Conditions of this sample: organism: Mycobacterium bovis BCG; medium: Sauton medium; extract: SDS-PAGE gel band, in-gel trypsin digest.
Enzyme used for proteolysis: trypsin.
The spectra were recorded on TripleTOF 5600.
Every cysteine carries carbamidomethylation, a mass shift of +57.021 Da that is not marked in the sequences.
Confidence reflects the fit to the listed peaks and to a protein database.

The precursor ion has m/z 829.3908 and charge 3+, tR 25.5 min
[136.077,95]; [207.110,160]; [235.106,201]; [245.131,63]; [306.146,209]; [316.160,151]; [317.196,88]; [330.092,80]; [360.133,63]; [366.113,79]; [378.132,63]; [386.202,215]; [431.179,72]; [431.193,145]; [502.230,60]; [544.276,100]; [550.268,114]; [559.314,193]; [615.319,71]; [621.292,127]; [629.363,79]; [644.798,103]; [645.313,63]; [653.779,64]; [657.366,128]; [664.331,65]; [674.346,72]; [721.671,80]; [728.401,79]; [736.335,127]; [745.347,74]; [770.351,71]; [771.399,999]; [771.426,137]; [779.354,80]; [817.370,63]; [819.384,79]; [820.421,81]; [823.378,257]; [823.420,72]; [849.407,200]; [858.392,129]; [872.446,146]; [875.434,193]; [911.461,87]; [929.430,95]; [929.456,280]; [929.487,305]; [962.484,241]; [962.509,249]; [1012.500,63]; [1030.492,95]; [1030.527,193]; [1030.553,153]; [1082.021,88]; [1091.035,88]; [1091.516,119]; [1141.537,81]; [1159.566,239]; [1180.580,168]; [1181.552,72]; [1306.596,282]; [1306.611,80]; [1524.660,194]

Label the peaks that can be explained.
y3 317.196; y5 559.314; y6 674.346; y7 771.399; y7 2+ 386.202; y8 872.446; y9 929.456; y10 1030.527; y11 1159.566; y12 1306.596; y12 2+ 653.779; y13 1524.660; y14 2+ 819.384; y19 2+ 1091.035; b2 235.106; b3 306.146; b5 550.268; b6 621.292; b7 736.335; b8 849.407; b9 962.509; b10 1180.580; y9-H2O 911.461; y10-H2O 1012.500; y11-H2O 1141.537; y12-H2O 2+ 644.798; y19-H2O 2+ 1082.021; a2 207.110; prec-H2O 3+ 823.378; int. PF 245.131; int. APF 316.160; int. W[+31.9898]M[+15.9949] 366.113; int. M[+15.9949]ET 378.132; int. PFAD 431.193; int. PFADL 544.276; int. PFADLI 657.366; Imm-Y 136.077

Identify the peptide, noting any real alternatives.
AYAPFADLIW[+31.9898]M[+15.9949]ETGTPDLEAAR (90%)

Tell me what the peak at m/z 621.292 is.
mz=621.292; ion=b6; description=the first 6 residues (AYAPFA), charge 1+

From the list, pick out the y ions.
y3, y5, y6, y7, y8, y9, y10, y11, y12, y13, y14 and y19.

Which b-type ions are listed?
b2, b3, b5, b6, b7, b8, b9 and b10.